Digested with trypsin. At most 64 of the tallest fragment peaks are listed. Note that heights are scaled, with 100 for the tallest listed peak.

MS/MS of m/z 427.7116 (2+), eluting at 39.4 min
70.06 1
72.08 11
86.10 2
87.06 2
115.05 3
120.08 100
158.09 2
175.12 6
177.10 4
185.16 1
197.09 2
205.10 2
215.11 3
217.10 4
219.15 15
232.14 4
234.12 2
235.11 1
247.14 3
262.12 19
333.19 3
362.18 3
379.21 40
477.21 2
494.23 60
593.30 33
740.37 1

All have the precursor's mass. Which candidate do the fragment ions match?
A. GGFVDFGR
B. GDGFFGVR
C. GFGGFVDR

Candidate A, GGFVDFGR. Matched b and y fragment ions: 8 for A, 1 for B and 4 for C.

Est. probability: 99%
Peak labels:
  72.08 V immonium
  87.06 a2+
  115.05 b2+
  120.08 F immonium
  158.09 y1-NH3+
  175.12 y1+
  177.10 internal GF-CO
  205.10 internal GF
  215.11 y2-NH3+
  219.15 internal FV-CO
  232.14 y2+
  234.12 a3+
  247.14 internal FV
  262.12 b3+
  362.18 y3-NH3+
  379.21 y3+
  477.21 y4-NH3+
  494.23 y4+
  593.30 y5+
  740.37 y6+